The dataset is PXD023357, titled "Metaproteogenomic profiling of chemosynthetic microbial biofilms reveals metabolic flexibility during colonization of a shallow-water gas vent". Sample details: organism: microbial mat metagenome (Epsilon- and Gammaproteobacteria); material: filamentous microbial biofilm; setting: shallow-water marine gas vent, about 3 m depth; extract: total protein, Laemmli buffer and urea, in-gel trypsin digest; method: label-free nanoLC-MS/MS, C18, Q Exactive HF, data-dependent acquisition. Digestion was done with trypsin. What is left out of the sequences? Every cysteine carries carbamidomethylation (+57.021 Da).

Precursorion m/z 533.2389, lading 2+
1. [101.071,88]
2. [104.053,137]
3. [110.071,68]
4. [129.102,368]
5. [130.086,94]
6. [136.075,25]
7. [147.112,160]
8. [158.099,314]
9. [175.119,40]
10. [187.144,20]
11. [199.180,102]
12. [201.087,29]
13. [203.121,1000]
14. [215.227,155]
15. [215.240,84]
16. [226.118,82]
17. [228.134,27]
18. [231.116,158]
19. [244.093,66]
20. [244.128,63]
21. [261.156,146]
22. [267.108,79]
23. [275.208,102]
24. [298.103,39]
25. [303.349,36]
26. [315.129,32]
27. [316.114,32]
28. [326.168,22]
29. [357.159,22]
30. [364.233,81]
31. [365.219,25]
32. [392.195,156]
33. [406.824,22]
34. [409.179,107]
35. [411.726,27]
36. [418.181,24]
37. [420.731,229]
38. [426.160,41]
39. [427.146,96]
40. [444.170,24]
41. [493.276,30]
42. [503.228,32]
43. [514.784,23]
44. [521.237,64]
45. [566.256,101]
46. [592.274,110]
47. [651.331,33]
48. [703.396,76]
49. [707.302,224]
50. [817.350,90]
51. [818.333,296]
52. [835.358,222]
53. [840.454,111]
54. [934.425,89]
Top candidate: MVQDAEMNK, almost certain
PTMs: none
Calculated monoisotopic mass: 1064.4631 Da
Error: +0.2 ppm
Intensity explained: 65%
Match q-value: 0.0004
Residues whose order the peaks leave open: none
Annotation:
y1: 147.112
y2: 261.156
y3: 392.195
y4: 521.237
y5: 592.274
y6: 707.302
y7: 835.358
y7(2+): 418.181
y8: 934.425
b2: 231.116
y1-18: 129.102
y1-17: 130.086
y2-17: 244.128
y4-18: 503.228
y7-18: 817.350
y7-17: 818.333
y7-18(2+): 409.179
a2: 203.121
int AE: 201.087
int VQ: 228.134
int QD: 244.093
int DAE-18: 298.103
int QDA: 315.129
int DAE: 316.114
int QDAE: 444.170
imm Q: 101.071
imm M: 104.053